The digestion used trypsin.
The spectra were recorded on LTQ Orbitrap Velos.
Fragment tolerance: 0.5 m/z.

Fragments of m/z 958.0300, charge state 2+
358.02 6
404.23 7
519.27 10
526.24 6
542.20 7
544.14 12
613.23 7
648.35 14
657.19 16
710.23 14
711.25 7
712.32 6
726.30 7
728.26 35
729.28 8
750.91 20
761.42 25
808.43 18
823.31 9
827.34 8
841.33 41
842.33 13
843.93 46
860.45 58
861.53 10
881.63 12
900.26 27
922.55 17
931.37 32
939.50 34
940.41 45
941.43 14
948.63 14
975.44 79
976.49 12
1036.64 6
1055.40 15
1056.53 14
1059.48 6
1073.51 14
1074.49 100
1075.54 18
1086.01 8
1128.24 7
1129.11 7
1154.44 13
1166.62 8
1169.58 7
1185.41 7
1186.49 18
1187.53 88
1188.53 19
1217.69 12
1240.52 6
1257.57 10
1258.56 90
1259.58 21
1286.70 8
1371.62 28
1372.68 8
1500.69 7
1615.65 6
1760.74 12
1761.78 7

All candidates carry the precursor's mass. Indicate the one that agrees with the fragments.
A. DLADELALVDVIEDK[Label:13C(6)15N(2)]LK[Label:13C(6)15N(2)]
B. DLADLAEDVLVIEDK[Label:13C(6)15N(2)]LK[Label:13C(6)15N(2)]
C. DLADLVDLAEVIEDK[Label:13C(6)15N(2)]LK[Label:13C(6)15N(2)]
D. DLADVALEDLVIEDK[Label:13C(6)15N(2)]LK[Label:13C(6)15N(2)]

Chosen: A (DLADELALVDVIEDK[Label:13C(6)15N(2)]LK[Label:13C(6)15N(2)]).

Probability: 99%
Peaks accounted for: 404.23 y3, 519.27 y4, 526.24 b5-H2O, 544.14 b5, 648.35 y5, 657.19 b6, 710.23 b7-H2O, 728.26 b7, 729.28 b7 M+1, 750.91 y13++, 761.42 y6, 808.43 y14++, 823.31 b8-H2O, 841.33 b8, 842.33 b8 M+1, 843.93 y15++, 860.45 y7, 861.53 y7 M+1, 900.26 y16++, 940.41 b9, 941.43 b9 M+1, 975.44 y8, 976.49 y8 M+1, 1055.40 b10, 1074.49 y9, 1075.54 y9 M+1, 1154.44 b11, 1169.58 y10-H2O, 1187.53 y10, 1188.53 y10 M+1, 1240.52 y11-H2O, 1258.56 y11, 1259.58 y11 M+1, 1371.62 y12, 1372.68 y12 M+1, 1500.69 y13, 1760.74 b16, 1761.78 b16 M+1